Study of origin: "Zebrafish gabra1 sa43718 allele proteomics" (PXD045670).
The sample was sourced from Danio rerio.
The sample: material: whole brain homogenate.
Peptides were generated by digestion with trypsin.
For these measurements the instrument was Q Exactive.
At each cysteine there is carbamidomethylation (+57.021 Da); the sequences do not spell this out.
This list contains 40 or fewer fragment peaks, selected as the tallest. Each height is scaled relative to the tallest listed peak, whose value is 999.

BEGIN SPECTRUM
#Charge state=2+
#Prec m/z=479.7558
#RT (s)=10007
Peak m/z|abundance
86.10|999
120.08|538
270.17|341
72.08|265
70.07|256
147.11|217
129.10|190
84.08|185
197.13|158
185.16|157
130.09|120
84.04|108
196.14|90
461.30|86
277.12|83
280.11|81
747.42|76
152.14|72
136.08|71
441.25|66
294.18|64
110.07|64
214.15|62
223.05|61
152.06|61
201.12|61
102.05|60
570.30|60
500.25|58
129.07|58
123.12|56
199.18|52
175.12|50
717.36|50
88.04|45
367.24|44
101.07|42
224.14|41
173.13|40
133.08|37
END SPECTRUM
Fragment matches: 86.10 -> Imm-L/I; 120.08 -> Imm-F; 147.11 -> y1; 129.10 -> y1-H2O; 84.08 -> Imm-K-NH3; 130.09 -> y1-NH3; 84.04 -> Imm-E-H2O; 277.12 -> internal-FE; 441.25 -> y3; 294.18 -> y2; 214.15 -> a2; 102.05 -> Imm-E; 570.30 -> y4; 500.25 -> b4-H2O; 717.36 -> y5; 101.07 -> a1; 224.14 -> b2-H2O
Peptide call: QIFEFFK - near certain, 99%
Modifications: none; Matched intensity: 56%; Bonds covered: 5 of 6; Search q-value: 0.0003; From protein: RNA binding motif protein 12 (rbm12, Q6XLI5); Protein's organism: Danio rerio; Order not shown by the fragments: Q1-I2